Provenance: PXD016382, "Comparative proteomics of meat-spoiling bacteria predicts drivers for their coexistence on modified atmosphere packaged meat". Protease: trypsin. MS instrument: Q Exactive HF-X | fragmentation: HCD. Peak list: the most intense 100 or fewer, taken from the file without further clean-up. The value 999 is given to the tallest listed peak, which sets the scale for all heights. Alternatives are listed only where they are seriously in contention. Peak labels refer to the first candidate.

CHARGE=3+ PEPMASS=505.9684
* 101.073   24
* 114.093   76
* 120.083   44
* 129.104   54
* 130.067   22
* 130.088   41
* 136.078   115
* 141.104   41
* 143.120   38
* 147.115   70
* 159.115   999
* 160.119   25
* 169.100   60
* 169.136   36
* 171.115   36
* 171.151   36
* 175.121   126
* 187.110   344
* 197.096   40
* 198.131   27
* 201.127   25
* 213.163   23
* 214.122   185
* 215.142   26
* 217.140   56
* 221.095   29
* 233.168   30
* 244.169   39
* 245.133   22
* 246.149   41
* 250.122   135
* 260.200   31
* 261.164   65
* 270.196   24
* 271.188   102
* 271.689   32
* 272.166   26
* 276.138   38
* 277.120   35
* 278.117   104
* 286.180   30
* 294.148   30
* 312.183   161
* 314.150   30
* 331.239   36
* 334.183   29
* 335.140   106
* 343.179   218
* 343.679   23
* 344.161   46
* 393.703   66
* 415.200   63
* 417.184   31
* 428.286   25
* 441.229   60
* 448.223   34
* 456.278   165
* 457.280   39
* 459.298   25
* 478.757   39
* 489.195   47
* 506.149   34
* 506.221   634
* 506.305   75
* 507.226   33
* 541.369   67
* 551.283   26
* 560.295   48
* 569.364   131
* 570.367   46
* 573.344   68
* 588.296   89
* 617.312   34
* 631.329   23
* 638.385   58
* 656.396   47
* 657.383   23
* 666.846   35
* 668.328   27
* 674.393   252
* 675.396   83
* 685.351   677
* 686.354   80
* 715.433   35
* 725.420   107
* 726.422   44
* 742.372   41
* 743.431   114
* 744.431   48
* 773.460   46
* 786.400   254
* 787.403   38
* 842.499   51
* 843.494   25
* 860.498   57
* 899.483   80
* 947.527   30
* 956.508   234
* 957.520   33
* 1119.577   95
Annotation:
  101.073 immonium Q
  129.104 y1-H2O
  130.088 y1-NH3
  147.115 y1
  260.200 y2
  270.196 b2
  331.239 y3
  428.286 a3
  456.278 b3
  457.280 b3 13C
  459.298 y4
  541.369 a4
  569.364 b4
  570.367 b4 13C
  573.344 y5
  638.385 b5-H2O
  656.396 b5
  674.393 y6
  675.396 y6 13C
  715.433 a6
  725.420 b6-H2O
  726.422 b6-H2O 13C
  743.431 b6
  744.431 b6 13C
  773.460 y7
  842.499 b7
  860.498 y8
  947.527 y9
Plausible peptides:
- RLWISSVTNQAIK	99%
Modified residues: none
Chemical formula: C68H114N20O19
Calculated monoisotopic mass: 1514.8569 Da
Error: +17.4 ppm
Explained intensity: 21%
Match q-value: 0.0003
From protein: DNA topoisomerase 3 (topB, A0A2X0QJF9)
Protein positions: 129-141
Species: Brochothrix thermosphacta
Likely interfering peptide: SVVNYGLTPFEHR (3+, m/z 506.94): y1 175.121, b2 187.110, b3 286.180, y2 312.183, y3 441.229, y4 588.296, y5 685.351, y6 786.400, y7 899.483, y8 956.508, y9 1119.577